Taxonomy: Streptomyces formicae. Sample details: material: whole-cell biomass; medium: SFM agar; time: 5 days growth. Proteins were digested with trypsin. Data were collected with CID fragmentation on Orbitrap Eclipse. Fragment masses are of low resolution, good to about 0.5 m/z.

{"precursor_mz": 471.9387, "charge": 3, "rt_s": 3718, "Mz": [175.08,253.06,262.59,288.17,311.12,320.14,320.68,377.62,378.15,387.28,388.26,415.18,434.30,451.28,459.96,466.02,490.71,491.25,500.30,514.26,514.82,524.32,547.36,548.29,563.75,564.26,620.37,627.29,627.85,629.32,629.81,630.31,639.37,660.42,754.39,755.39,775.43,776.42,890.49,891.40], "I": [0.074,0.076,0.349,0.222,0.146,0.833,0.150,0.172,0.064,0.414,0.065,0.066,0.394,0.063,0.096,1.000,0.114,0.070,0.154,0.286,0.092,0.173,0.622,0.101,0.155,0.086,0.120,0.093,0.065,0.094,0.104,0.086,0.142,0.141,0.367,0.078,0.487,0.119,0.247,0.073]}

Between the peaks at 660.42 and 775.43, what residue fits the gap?
With a residue mass of 115.03, aspartate (D) matches the gap of 115.01.

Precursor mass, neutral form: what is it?
1412.794 Da [(m/z − 1.00728) × 3].

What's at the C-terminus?
R = arginine.

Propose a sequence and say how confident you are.
[+304.2071]-ELLDDHVIR
Reliability: confident, 99%
Could also be: none found

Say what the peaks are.
y1 = 175.08; y2 = 288.17; y3 = 387.28; y4 = 524.32; y4++ = 262.59; y5 = 639.37; y5++ = 320.14; y6 = 754.39; y6++ = 377.62; y8++ = 490.71; b2 = 547.36; b3 = 660.42; b4 = 775.43; b5 = 890.49; b6++ = 514.26; b7++ = 563.75; b8++ = 620.37; b1 or y7++ = 434.30; parent-H2O+++ = 466.02; b2 M+1 = 548.29; y6 M+1 = 755.39; b4 M+1 = 776.42; b5 M+1 = 891.40

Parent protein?
Low molecular weight protein-tyrosine-phosphatase Wzb (KY5_5481, A0A291QFL0), residues 93 to 101.

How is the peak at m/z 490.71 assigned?
The annotation at m/z 490.71 is y8++, which stands for the last 8 residues (LLDDHVIR), charge 2+.

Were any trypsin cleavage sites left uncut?
None.